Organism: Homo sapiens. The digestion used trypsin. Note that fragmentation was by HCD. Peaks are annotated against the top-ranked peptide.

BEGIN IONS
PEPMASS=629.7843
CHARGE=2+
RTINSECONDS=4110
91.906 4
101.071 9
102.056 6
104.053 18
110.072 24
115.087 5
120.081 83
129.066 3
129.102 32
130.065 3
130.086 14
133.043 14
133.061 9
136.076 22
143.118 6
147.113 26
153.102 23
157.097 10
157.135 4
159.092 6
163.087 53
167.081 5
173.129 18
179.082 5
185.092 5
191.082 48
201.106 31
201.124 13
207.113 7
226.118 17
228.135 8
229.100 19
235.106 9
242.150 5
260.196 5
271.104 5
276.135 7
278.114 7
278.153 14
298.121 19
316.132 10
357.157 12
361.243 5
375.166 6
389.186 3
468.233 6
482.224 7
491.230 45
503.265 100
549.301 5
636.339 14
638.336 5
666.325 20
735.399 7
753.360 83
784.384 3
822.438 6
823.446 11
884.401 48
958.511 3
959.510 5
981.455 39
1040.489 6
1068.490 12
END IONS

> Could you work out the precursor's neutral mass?
Result 1257.554 Da; calc: (m/z − 1.00728) × 2.

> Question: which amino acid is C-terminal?
K (lysine).

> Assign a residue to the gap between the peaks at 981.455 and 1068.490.
The gap is 87.035, which matches serine (S), residue mass 87.032.

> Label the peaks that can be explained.
mz,ion
147.113,y1
278.153,y2
503.265,y4
666.325,y5
753.360,y6
884.401,y7
981.455,y8
491.230,y8++
1068.490,y9
191.082,b1
278.114,b2
375.166,b3
129.102,y1-H2O
130.086,y1-NH3
389.186,y3-NH3
482.224,y8-H2O++
357.157,b3-H2O
163.087,a1
157.097,internal SP-CO
167.081,internal SP-H2O
185.092,internal SP
201.106,internal PM-CO
226.118,internal PQ
229.100,internal PM
298.121,internal SPM-H2O
316.132,internal SPM
101.071,immonium Q
104.053,immonium M
120.081,immonium F
136.076,immonium Y

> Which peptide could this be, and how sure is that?
(carb)-FSPMSYPQMK (confidence 99%)

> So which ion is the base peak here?
The annotation at m/z 503.265 is y4, which stands for the last 4 residues (PQMK), charge 1+.

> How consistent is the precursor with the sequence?
Referenced to the computed m/z of 629.7834, the error is +1.5 ppm.

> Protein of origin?
Zinc finger protein 462 (ZNF462, Q96JM2), residues 338 to 347.